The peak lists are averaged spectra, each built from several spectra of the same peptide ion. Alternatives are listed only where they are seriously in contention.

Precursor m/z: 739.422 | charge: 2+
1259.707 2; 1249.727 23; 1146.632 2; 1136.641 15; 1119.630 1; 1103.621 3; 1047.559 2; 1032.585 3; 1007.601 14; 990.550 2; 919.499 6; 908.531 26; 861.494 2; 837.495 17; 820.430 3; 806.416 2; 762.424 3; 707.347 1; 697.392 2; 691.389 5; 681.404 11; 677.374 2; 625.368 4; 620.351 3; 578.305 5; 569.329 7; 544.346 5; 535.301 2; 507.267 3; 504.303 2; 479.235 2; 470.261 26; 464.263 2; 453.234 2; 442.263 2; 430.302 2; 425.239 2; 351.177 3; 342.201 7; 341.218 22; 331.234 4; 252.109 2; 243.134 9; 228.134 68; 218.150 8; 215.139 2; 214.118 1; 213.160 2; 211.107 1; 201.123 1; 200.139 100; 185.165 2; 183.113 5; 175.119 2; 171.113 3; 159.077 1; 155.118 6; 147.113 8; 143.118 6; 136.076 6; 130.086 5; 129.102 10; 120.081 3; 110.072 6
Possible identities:
1) [+58.0055]-AVLEVAGVHNVLAK	99%
Intensity explained: 68% | Bond coverage: 11 of 13 | Protein match: Small ribosomal subunit protein uS5 (rpsE, P0A7W1) | Protein positions: 113-126 | Protein's organism: Escherichia coli | Residues whose order the peaks leave open: A1-V2, G7-V8
Assignments:
147.11	y1
218.15	y2
331.23	y3
430.30	y4
544.35	y5
681.40	y6
837.50	y8
908.53	y9
1007.60	y10
504.30	y10^2
1136.64	y11
1249.73	y12
625.37	y12^2
342.20	b3
129.10	y1-18
130.09	y1-17
200.14	y2-18
211.11	b2-18
453.23	b4-18
201.12	a2
228.13	internal VAG
351.18	internal VHN
464.26	internal HNVL
110.07	imm. H

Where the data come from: Taxon: Escherichia coli. Fragmentation type: HCD.